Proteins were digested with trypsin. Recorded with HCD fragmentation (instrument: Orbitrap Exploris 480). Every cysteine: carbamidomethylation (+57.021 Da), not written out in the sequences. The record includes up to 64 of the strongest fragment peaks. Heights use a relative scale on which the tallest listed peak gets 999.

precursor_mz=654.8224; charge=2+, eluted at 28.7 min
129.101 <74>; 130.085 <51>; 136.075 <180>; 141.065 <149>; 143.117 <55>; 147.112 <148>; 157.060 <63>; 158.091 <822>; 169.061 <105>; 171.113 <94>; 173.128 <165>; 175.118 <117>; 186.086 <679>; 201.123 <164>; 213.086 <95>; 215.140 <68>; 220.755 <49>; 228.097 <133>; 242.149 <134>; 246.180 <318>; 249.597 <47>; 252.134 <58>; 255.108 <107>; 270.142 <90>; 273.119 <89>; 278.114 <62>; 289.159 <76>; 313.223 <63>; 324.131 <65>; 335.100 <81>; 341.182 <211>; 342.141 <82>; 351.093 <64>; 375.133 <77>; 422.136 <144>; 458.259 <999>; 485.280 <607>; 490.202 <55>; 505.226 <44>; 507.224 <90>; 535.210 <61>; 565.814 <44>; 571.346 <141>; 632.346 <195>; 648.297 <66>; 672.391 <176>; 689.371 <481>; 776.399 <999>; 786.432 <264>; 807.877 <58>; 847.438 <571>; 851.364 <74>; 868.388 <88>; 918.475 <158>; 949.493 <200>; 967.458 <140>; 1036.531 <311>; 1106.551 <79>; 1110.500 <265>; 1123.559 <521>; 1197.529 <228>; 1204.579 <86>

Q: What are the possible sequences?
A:
1) NASSYNTLPDVK | 99%

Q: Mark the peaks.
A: 458.259: y4 | 158.091: a2 | 186.086: b2 | 1123.559: y10 | 246.180: y2 | 1036.531: y9 | 786.432: y7 | 949.493: y8 | 136.075: imm. Y | 672.391: y6 | 147.112: y1 | 571.346: y5 | 255.108: b3-H2O | 169.061: b2-NH3 | 213.086: int PD | 273.119: b3 | 342.141: b4-H2O | 129.101: y1-H2O | 215.140: int TL | 278.114: int YN | 130.085: y1-NH3

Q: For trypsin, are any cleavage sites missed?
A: No missed sites.

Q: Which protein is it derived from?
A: Mitotic chromosome and X-chromosome-associated protein mix-1 (mix-1, Q09591), residues 591 to 602.

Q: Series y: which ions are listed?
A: y1, y2, y4, y5, y6, y7, y8, y9 and y10.